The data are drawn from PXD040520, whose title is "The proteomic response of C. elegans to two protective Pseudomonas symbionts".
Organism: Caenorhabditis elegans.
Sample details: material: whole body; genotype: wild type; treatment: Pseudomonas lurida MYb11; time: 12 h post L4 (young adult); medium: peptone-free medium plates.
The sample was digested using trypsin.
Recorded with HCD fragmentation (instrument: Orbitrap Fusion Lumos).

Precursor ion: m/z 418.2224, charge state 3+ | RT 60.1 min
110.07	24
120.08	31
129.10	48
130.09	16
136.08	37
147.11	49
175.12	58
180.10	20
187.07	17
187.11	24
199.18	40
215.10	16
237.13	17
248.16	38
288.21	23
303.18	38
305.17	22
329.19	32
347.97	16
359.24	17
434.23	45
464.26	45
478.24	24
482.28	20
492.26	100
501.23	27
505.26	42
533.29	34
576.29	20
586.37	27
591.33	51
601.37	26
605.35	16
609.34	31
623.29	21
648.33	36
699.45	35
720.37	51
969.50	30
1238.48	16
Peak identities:
y1 +K 147.11
y2 +T 248.16
y4 +GE 434.23
y5 +V 533.29
y6 +D 648.33
b3 +RTA 329.19
b4 +Y 492.26
b5 +L 605.35
b5++ 303.18
b6 +D 720.37
y1-H2O 129.10
y1-NH3 130.09
y3-H2O++ 180.10
a4 464.26
imm(Y) 136.08
Peptide call: RTAYLDVGETK
Confidence in the match: 99%
Precursor error: -0.4 ppm
Intensity explained: 47%
Backbone bonds with an ion: 7 of 10
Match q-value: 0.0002
From protein: NADH dehydrogenase [ubiquinone] 1 beta subcomplex subunit 6 (ndub-6, Q23597)
Position in protein: 197-207
Organism: Caenorhabditis elegans
Residues the ladder does not order: R1-A3, G8-E9